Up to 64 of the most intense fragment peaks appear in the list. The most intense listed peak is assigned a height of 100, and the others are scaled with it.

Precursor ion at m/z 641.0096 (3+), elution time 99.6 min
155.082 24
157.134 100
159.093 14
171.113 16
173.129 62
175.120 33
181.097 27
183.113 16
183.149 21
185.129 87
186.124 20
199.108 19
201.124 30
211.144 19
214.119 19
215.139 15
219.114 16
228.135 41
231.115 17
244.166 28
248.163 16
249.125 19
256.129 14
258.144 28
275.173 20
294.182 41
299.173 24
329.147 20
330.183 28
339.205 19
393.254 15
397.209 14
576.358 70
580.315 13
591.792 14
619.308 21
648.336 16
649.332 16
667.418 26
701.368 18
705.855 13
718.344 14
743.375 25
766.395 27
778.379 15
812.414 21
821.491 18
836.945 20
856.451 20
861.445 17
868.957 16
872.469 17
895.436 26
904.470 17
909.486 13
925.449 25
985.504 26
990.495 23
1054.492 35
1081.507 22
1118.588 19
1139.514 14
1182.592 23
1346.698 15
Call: IALNVDLKEFENM(ox)IQK
Assignment confidence: high, 99%
Competing matches: none
Modifications: oxidation on M13
Elemental formula: C85H141N21O27S
Calculated monoisotopic mass: 1920.0026 Da
Bond coverage: 11 of 15
Observed mass: 1920.007 Da
Residues the ladder does not order: N4-V5, N12-I14, Q15-K16
Ion assignments:
155.082 24 n/a
157.134 100 a2
159.093 14 n/a
171.113 16 n/a
173.129 62 n/a
175.120 33 n/a
181.097 27 n/a
183.113 16 n/a
183.149 21 n/a
185.129 87 b2
186.124 20 n/a
199.108 19 n/a
201.124 30 n/a
211.144 19 n/a
214.119 19 n/a
215.139 15 n/a
219.114 16 n/a
228.135 41 n/a
231.115 17 n/a
244.166 28 n/a
248.163 16 n/a
249.125 19 n/a
256.129 14 n/a
258.144 28 y2-NH3
275.173 20 y2
294.182 41 n/a
299.173 24 internal-ALN
329.147 20 internal-NVD
330.183 28 n/a
339.205 19 n/a
393.254 15 n/a
397.209 14 n/a
576.358 70 n/a
580.315 13 n/a
591.792 14 y9 2+
619.308 21 n/a
648.336 16 y10 2+
649.332 16 y5
667.418 26 n/a
701.368 18 n/a
705.855 13 y11 2+
718.344 14 n/a
743.375 25 n/a
766.395 27 n/a
778.379 15 y6
812.414 21 y13 2+
821.491 18 n/a
836.945 20 n/a
856.451 20 n/a
861.445 17 y7-CH4SO
868.957 16 y14 2+
872.469 17 y15-CH4SO 2+
895.436 26 n/a
904.470 17 y15 2+
909.486 13 n/a
925.449 25 y7
985.504 26 n/a
990.495 23 y8-CH4SO
1054.492 35 y8
1081.507 22 n/a
1118.588 19 y9-CH4SO
1139.514 14 n/a
1182.592 23 y9
1346.698 15 y11-CH4SO
Probably mixed in: SLKPLQPGIELYNAFTK, charge 3, m/z 640.36; its peaks: 201.124 b2 | 248.163 y2 | 580.315 y5 | 667.418 b6 | 743.375 y6 | 821.491 b8 | 985.504 y8

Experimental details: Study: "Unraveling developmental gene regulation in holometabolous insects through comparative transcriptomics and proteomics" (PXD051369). The sample is from Bombyx mori. The sample: material: whole animal; time: pupa, day 3 post-pupation; stage: pupa. Proteins were cut into peptides with trypsin. Acquisition details: instrument Orbitrap Exploris 480, fragmentation HCD.